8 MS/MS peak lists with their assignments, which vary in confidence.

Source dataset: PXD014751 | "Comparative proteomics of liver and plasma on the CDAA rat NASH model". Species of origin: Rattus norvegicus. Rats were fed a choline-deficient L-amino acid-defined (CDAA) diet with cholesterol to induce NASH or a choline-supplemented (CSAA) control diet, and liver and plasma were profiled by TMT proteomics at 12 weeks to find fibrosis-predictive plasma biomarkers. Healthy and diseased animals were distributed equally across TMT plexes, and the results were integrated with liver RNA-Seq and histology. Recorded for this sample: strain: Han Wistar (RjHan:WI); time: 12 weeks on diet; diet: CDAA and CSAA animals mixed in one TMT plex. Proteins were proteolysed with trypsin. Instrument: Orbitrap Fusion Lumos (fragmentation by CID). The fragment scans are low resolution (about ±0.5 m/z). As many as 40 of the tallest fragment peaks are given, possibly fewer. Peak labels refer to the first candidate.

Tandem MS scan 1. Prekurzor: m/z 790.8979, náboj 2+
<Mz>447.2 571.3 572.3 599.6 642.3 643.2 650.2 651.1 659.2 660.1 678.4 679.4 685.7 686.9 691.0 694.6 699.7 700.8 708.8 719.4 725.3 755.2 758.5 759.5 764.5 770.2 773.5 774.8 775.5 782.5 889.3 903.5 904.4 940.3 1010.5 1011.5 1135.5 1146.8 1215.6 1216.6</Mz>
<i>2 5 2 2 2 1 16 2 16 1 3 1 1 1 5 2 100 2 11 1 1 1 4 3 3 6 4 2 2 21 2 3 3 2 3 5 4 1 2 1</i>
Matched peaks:
678.4	y6
1010.5	y9
571.3	b3
903.5	b6
775.5	y7-17
572.3	b3 iso1
679.4	y6 iso1
Top hit: [TMT6plex]-NQVAM[Oxidation]NPTNTVF - 0.70

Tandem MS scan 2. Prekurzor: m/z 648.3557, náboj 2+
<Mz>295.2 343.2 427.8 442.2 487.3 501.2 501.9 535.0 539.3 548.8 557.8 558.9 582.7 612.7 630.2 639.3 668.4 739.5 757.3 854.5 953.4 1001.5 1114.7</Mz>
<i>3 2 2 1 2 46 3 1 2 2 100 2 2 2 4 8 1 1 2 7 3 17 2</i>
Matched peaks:
295.2	y2
442.2	y3
953.4	y8
343.2	b1
668.4	b4
739.5	b5
854.5	b6
1001.5	b7
1114.7	b8
639.3	prec-18^2
Top hit: [TMT6plex]-IPVEADFLY - 0.99
Intensity explained: 22%
Termini: one end was not made by the enzyme
Residues whose order the peaks leave open: P2-E4

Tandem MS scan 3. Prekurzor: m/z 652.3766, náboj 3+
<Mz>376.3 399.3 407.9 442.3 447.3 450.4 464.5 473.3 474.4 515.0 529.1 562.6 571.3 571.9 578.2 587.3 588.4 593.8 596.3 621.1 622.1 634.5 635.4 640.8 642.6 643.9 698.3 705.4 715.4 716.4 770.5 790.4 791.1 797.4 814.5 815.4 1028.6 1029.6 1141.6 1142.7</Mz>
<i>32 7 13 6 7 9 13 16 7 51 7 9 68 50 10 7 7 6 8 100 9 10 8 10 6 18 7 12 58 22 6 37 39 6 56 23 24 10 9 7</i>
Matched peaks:
376.3	y1
447.3	y2
715.4	y5
814.5	y6
407.9	y6^2
464.5	y7^2
529.1	y8^2
593.8	y9^2
442.3	b2
642.6	b4
770.5	b6
450.4	b7^2
1028.6	b8
515.0	b8^2
1141.6	b9
571.3	b9^2
621.1	b10^2
790.4	b14^2
797.4	y6-17
562.6	b9-18^2
716.4	y5 iso1
815.4	y6 iso1
1029.6	b8 iso1
1142.7	b9 iso1
Top hit: [TMT6plex]-LVSIGAEEIVD[Dehydrated]GNAK[TMT6plex] - 0.85
Intensity explained: 72%
Residues whose order the peaks leave open: L1-V2, S3-I4, G5-A6, D11-N13

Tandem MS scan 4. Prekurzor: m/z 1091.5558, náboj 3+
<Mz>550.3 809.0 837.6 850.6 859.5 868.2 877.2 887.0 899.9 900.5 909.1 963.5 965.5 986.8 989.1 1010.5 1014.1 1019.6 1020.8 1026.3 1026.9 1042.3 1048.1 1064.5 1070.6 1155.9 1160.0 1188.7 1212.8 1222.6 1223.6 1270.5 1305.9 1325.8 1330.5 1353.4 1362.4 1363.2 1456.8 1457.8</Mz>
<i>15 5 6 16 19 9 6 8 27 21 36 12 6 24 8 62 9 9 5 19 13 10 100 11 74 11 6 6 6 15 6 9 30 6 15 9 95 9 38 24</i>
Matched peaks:
550.3	y5
1456.8	y13
1026.3	y19^2
1155.9	y22^2
963.5	b7
1222.6	b10
809.0	b14^2
859.5	b15^2
909.1	b16^2
1014.1	b18^2
1160.0	b20^2
1188.7	b21^2
1270.5	b22^2
1305.9	b23^2
1362.4	b24^2
986.8	b26^3
1010.5	b27^3
1048.1	b28^3
850.6	b15-18^2
1353.4	b24-18^2
1223.6	b10 iso1
1457.8	y13 iso1
Top hit: [TMT6plex]-TTGIVM[Oxidation]DSGDGVTHTVPIYEGYALPHAIL - 0.90
Intensity explained: 69%
Termini: one end was not made by the enzyme
Residues whose order the peaks leave open: T1-D7, S8-D10, G11-H14, P17-I18, Y19-E20, P25-H26

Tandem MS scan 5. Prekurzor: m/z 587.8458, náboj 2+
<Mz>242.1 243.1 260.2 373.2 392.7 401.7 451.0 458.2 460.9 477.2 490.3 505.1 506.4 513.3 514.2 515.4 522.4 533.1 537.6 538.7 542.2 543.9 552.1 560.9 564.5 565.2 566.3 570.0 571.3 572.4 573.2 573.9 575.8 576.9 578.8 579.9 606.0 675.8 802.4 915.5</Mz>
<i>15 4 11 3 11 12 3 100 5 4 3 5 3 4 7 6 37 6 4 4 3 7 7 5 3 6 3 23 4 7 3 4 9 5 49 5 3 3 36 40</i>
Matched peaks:
260.2	y2
373.2	y3
802.4	b6
915.5	b7
242.1	y2-18
513.3	y5-18
514.2	y5-17
578.8	prec-18^2
Top hit: [TMT6plex]-TLAESALQL - 0.65

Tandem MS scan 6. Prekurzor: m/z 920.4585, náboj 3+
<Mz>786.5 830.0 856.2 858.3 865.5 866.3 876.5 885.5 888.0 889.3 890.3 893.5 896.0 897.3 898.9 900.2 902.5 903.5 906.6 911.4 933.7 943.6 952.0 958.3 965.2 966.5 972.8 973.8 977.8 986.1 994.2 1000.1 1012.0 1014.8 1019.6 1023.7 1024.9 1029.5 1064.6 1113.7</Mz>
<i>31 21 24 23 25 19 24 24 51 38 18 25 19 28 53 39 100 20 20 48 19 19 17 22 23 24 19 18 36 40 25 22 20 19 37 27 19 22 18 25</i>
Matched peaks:
943.6	y8
1113.7	y10
786.5	b5
900.2	b15-18^2
Top hit: [TMT6plex]-SPC[Carbamidomethyl]IVFADADLDIAVEFAHHGVF - 0.45

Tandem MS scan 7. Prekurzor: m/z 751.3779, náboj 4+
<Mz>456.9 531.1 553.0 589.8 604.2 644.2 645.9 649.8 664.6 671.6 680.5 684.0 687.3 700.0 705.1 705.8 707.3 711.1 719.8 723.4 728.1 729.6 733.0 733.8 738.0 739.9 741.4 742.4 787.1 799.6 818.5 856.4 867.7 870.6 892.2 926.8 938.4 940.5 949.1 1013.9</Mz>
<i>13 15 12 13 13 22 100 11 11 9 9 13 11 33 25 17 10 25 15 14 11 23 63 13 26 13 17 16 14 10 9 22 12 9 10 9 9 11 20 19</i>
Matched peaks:
531.1	y4
644.2	y5
870.6	y7
684.0	y13^2
856.4	y16^2
892.2	y17^2
949.1	y18^2
604.2	b3
645.9	b10^2
818.5	b13^2
Top hit: [TMT6plex]-DC[Carbamidomethyl]VGSEVENAC[Carbamidomethyl]ANPAAGTVILLENLR with an M+1 precursor - 0.90
Intensity explained: 32%
Residues whose order the peaks leave open: D1-V3, G4-E8, C11-N13, P14-V19, E23-R26

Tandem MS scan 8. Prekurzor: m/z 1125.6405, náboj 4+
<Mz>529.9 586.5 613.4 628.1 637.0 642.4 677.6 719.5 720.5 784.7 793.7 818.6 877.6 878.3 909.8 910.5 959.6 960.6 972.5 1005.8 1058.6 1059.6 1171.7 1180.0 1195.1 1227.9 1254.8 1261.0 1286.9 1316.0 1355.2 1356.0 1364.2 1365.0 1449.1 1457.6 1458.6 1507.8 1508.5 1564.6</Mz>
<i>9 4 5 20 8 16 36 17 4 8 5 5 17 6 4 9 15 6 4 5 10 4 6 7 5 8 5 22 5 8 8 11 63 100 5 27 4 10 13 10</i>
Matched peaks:
719.5	y4
818.6	y5
1180.0	y19^2
1316.0	y22^2
1364.2	y23^2
909.8	y23^3
1457.6	y24^2
1507.8	y25^2
1005.8	y25^3
1564.6	y26^2
642.4	b4
959.6	b7
1058.6	b8
529.9	b8^2
1171.7	b9
1261.0	b33^3
1355.2	y23-18^2
1254.8	b10-18
677.6	b11-18^2
1227.9	y20-18^2 or b32^3
720.5	y4 iso1
960.6	b7 iso1
1059.6	b8 iso1
Top hit: [TMT6plex]-IEVAPGYVITVLTWPGTNPLLHSILLNSHTDVVPVFK[TMT6plex] with an M+1 precursor - 0.90
Intensity explained: 57%
Residues whose order the peaks leave open: I1-A4, P5-Y7, T10-V11, G16-N18, P19-V32, P34-K37